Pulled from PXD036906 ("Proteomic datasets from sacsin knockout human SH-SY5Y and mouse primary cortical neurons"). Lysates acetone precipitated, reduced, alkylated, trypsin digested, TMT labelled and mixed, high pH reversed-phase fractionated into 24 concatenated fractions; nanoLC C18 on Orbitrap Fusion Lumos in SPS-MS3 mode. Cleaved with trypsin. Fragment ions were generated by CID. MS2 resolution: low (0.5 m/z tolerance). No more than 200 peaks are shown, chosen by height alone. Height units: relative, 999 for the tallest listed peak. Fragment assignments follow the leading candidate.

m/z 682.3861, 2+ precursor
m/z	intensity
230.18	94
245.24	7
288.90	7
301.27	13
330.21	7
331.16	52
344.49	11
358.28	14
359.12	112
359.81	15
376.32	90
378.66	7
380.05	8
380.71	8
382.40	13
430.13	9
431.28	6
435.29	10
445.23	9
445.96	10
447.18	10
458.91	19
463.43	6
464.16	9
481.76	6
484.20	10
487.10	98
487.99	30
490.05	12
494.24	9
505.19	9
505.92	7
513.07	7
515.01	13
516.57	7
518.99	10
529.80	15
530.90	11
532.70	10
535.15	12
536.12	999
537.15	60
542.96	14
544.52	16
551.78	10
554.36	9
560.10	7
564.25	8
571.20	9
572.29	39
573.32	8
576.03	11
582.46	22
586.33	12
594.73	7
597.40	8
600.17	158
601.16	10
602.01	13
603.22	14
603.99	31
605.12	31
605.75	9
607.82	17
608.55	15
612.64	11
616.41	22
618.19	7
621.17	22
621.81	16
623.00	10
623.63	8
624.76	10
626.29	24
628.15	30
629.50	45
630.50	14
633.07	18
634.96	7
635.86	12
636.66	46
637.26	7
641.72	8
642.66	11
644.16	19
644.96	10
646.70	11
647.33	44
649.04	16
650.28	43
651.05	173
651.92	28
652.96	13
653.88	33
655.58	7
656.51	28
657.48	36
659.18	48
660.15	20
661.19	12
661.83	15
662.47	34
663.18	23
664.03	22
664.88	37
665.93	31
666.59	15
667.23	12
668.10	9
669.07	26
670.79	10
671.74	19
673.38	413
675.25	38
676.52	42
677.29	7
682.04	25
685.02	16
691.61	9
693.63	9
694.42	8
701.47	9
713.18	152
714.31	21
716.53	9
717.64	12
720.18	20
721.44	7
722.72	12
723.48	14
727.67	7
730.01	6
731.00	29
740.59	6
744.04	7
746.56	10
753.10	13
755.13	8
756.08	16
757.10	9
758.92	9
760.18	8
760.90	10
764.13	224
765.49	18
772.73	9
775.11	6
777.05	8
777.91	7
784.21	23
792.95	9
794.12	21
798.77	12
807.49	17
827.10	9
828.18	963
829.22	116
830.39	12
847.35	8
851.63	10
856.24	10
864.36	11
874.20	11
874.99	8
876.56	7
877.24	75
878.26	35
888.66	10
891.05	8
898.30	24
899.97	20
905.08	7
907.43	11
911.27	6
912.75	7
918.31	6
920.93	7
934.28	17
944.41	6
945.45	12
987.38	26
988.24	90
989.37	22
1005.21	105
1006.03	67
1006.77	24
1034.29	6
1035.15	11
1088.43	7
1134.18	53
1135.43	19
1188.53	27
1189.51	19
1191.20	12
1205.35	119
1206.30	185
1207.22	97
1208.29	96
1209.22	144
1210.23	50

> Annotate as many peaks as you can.
y1 376.32
y2 536.12
y3 651.05
y4 764.13
y5 877.24
y6 1005.21
b1 359.12
b2 487.10
b3 600.17
b4 713.18
b5 828.18
b6 988.24
y6-18 987.38
parent-18^2+ 673.38
b2 isotope 487.99
y2 isotope 537.15
b3 isotope 601.16
y3 isotope 651.92
b4 isotope 714.31
b5 isotope 829.22
y5 isotope 878.26
b6 isotope 989.37
y6 isotope 1006.03

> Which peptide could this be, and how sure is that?
[+229.1629]-EQLLDC[+57.0215]K[+229.1629]
P(correct): 0.98
Not ruled out: none close

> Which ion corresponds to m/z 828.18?
m/z 828.18 = b5; the first 5 residues (EQLLD), charge 1+.